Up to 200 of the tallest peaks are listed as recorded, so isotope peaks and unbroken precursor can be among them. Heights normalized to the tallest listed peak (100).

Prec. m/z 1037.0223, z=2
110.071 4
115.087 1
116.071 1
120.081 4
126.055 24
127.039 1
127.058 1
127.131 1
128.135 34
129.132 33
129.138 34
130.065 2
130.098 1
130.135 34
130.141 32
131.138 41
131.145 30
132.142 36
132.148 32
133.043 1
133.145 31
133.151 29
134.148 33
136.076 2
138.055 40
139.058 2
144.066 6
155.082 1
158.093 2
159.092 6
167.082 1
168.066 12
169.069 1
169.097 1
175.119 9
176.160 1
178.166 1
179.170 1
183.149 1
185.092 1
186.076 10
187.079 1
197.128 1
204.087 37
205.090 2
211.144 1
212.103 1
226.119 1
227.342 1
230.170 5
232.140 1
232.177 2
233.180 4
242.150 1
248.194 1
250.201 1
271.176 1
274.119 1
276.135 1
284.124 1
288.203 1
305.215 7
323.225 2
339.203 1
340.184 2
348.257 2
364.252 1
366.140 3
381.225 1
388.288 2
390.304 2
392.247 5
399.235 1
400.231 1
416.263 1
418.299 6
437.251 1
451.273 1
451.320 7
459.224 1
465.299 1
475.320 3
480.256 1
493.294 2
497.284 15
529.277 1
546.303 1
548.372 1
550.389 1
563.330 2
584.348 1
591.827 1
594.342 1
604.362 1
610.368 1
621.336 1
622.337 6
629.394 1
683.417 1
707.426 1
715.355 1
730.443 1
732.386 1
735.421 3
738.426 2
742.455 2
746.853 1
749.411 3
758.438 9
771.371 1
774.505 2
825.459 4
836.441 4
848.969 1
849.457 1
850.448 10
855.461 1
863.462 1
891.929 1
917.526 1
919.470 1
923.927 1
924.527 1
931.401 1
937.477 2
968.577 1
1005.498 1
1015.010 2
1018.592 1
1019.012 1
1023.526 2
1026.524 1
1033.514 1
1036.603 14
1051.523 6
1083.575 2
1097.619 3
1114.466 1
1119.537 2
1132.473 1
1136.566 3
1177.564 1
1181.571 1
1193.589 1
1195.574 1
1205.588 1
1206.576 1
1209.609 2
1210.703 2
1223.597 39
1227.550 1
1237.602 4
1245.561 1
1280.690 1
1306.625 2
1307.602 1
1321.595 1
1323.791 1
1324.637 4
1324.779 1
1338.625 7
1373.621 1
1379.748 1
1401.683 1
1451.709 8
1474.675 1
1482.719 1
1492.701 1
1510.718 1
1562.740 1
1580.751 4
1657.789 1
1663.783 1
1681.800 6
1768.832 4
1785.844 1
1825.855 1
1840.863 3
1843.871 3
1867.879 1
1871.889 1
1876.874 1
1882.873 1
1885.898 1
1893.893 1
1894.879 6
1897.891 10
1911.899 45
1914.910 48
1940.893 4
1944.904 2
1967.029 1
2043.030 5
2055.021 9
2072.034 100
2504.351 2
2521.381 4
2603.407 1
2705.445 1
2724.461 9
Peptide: (+304.21)-STELDSNWSWFQLR 0.99
PTMs: a TMTpro tag on the N-terminus
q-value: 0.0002
Fragment matches:
120.081 imm F
127.131 reporter
128.135 reporter
129.132 reporter
129.138 reporter
130.135 reporter
130.141 reporter
131.138 reporter
131.145 reporter
132.142 reporter
132.148 reporter
133.145 reporter
133.151 reporter
134.148 reporter
158.093 y1-NH3
159.092 imm W
175.119 y1
271.176 y2-NH3
288.203 y2
305.215 cleaved tag
364.252 a1
392.247 b1
399.235 y3-NH3
416.263 y3
465.299 a2
493.294 b2
546.303 y4-NH3
563.330 y4
594.342 a3
622.337 b3
707.426 a4
732.386 y5-NH3
735.421 b4
749.411 y5
836.441 y6
850.448 b5
919.470 b6-H2O
937.477 b6
1005.498 y7-NH3
1023.526 a7
1033.514 b7-H2O
1051.523 b7
1119.537 y8-NH3
1136.566 y8
1205.588 y9-H2O
1206.576 y9-NH3
1209.609 a8
1223.597 y9
1237.602 b8
1306.625 b9-H2O
1307.602 b9-NH3
1321.595 y10-NH3
1324.637 b9
1338.625 y10
1451.709 y11
1482.719 a10
1492.701 b10-H2O
1510.718 b10
1562.740 y12-H2O
1580.751 y12
1657.789 b11
1663.783 y13-H2O
1681.800 y13
1785.844 b12

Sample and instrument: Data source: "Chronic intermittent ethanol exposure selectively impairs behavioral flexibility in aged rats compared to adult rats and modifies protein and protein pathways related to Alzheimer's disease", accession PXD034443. The biological source of the sample is Rattus norvegicus. Sample details: material: hippocampus; time: aged (70 weeks old at start); tmt mix: ethanol gavage and water gavage rats; fraction: 7. Proteins were proteolysed with trypsin. Spectra were acquired on Q Exactive HF.